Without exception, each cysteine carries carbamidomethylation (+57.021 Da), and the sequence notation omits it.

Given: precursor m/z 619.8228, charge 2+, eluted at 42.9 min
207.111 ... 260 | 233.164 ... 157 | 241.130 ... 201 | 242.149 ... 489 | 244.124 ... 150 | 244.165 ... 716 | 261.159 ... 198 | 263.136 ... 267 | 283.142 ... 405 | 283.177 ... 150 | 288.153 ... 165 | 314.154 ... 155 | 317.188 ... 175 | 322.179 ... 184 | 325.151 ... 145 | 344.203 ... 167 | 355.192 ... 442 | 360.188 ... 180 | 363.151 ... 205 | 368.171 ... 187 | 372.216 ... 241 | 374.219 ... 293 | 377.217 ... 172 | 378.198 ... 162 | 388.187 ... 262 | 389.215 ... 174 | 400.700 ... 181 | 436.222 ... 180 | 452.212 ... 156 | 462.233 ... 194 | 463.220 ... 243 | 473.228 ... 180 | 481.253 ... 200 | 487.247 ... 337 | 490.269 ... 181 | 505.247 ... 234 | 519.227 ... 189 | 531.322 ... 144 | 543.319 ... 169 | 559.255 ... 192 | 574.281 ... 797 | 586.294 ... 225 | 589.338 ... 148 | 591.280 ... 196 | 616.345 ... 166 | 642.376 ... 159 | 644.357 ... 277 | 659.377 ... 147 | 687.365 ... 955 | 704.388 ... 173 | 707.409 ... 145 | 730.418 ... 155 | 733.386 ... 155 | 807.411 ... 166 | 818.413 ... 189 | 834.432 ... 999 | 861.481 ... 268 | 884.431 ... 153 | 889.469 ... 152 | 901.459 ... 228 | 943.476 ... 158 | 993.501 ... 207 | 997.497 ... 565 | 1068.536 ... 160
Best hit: GLAYFISDQPK
Certainty: 99%
Modifications: none
Elemental formula: C58H87N13O17
Calculated mass: 1237.6343 Da
Observed mass: 1237.631 Da
Explained peaks: 244.165: y2, 487.247: y4, 574.281: y5, 687.365: y6, 834.432: y7, 997.497: y8, 1068.536: y9, 242.149: b3, 355.192: y3-NH3, 463.220: internal-FISD

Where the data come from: The material is from Arabidopsis thaliana. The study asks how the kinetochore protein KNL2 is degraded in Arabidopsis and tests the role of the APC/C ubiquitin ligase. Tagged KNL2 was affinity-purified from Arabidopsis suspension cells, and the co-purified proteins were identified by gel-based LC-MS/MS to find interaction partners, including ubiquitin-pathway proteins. Sample details: extract: IgG bead affinity purification, in-gel tryptic digest. Protease used: trypsin. The experiment used maXis as its mass spectrometer.